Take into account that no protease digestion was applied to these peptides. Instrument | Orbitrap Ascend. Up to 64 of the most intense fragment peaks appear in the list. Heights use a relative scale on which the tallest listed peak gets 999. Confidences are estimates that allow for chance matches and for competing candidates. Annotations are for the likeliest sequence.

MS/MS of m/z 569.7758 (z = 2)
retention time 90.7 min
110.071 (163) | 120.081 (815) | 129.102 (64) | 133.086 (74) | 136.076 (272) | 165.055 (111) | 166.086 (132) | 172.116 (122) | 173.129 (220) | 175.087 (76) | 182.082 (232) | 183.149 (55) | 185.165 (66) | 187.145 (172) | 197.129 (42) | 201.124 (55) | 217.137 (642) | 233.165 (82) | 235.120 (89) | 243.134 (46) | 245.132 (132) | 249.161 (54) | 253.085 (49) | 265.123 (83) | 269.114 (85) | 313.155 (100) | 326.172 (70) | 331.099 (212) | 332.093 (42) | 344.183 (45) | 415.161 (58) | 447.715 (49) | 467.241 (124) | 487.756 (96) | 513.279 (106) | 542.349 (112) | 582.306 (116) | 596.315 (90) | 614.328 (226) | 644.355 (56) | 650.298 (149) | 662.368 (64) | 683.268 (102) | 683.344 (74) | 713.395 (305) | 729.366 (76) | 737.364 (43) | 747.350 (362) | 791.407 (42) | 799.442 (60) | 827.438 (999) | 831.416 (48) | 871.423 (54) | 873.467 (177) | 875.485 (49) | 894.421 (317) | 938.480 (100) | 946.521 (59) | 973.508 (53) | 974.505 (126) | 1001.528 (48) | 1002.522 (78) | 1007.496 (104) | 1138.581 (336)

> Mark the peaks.
imm(H) 110.071, imm(F) 120.081, y2-CH4SO 201.124, a2 217.137, b2 245.132, y2 265.123, y7++ 447.715, int(PHTFV) 582.306, y5 650.298, y6 747.350, y7 894.421, b8 973.508, y8 1007.496

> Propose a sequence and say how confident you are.
MLFPHTFVM(ox) (very strong)
Further peaks fit a co-eluting peptide: RQLDTVNFF (2+), giving y1 166.086, y2 313.155, b4 513.279, b5 614.328, b6 713.395, b7 827.438, b8 974.505